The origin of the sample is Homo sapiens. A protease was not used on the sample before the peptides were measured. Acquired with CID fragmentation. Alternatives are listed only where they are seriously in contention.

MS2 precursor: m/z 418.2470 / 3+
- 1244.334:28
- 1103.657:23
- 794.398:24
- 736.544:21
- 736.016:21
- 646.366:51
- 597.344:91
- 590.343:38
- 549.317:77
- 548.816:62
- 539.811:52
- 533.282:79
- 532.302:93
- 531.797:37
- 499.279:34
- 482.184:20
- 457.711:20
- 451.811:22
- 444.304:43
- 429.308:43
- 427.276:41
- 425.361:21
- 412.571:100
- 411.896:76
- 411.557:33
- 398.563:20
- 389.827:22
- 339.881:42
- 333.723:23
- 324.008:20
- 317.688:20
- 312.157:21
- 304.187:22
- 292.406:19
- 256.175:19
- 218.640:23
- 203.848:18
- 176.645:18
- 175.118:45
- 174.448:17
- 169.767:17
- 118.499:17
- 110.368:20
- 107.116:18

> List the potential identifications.
RVYNIYIRR
Chance of being right: 0.99

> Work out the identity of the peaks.
y1 = 175.118 | y3 = 444.304 | y4++ = 304.187 | y7++ = 499.279 | y8++ = 548.816 | b2 = 256.175 | b4 = 533.282 | b5 = 646.366 | b8++ = 539.811 | y3-NH3 = 427.276 | y4-NH3 = 590.343 | p-NH3+++ = 412.571 | y8++ iso1 = 549.317

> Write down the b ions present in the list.
b2, b4, b5 and b8.

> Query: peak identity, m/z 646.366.
m/z 646.366 is due to b5, that is, the first 5 residues (RVYNI), charge 1+.